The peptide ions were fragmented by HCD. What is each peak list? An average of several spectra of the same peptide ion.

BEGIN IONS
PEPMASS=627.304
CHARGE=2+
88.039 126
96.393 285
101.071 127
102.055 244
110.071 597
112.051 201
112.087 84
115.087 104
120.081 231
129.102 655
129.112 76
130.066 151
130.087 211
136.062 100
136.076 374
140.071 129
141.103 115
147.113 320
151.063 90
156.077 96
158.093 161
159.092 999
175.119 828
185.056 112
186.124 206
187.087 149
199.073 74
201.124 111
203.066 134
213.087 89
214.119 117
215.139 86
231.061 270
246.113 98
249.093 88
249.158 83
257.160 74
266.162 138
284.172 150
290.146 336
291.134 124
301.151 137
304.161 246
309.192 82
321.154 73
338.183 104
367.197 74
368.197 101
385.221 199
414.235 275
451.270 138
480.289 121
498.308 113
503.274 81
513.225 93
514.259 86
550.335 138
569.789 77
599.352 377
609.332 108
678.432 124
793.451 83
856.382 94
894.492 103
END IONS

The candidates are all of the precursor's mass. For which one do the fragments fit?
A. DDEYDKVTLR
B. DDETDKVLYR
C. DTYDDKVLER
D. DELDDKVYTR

B, DDETDKVLYR.

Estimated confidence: firm
Ions assigned: 175.119 y1 | 338.183 y2 | 451.270 y3 | 550.335 y4 | 678.432 y5 | 793.451 y6 | 894.492 y7 | 569.789 y9²⁺ | 231.061 b2 | 158.093 y1-NH3 | 321.154 y2-NH3 | 503.274 y8-H2O²⁺ | 88.039 a1 | 203.066 a2 | 102.055 imm E | 112.087 imm R-NH3 | 129.112 imm R | 136.076 imm Y